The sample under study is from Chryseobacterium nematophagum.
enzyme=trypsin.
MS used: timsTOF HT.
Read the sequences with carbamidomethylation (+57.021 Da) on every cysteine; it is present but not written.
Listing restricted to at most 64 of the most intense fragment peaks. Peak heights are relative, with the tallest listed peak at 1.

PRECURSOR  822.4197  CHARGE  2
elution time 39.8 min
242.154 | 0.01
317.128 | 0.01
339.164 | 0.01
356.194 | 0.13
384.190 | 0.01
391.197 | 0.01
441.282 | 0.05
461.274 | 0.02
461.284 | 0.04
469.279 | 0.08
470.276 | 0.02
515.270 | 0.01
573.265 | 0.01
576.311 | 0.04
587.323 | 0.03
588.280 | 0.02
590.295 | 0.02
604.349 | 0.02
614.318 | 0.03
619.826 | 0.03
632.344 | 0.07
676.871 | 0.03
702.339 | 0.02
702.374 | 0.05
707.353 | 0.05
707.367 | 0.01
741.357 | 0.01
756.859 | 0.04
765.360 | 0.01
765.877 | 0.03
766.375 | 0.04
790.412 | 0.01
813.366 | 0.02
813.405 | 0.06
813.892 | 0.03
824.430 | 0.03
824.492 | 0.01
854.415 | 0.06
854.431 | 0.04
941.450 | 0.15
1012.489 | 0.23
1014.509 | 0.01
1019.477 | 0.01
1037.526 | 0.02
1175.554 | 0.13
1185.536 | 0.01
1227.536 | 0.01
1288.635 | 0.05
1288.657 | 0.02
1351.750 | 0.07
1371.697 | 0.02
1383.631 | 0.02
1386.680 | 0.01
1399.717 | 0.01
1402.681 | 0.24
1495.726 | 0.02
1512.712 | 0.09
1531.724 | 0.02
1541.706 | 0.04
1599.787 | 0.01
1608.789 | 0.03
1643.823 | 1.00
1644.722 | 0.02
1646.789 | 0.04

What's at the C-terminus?
R = arginine.

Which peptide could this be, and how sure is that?
IQNLYASFMDTGKR
Confidence: 99%

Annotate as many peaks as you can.
242.154 [b2], 339.164 [b3-NH3], 356.194 [b3], 391.197 [internal NLY], 441.282 [a4], 461.284 [y4], 469.279 [b4], 576.311 [y5], 588.280 [y10++], 604.349 [a5], 632.344 [b5], 707.353 [y6], 756.859 [y13-H2O++], 765.877 [y13++], 766.375 [y13++ isotope], 790.412 [b7], 813.405 [precursor-H2O++], 854.415 [y7], 941.450 [y8], 1012.489 [y9], 1175.554 [y10], 1288.635 [y11], 1402.681 [y12], 1643.823 [precursor]

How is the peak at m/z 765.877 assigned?
Assignment for m/z 765.877: y13++, i.e. the last 13 residues (QNLYASFMDTGKR), charge 2+.

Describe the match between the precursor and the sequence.
Using the theoretical m/z of 822.4141, one obtains an error of +6.8 ppm.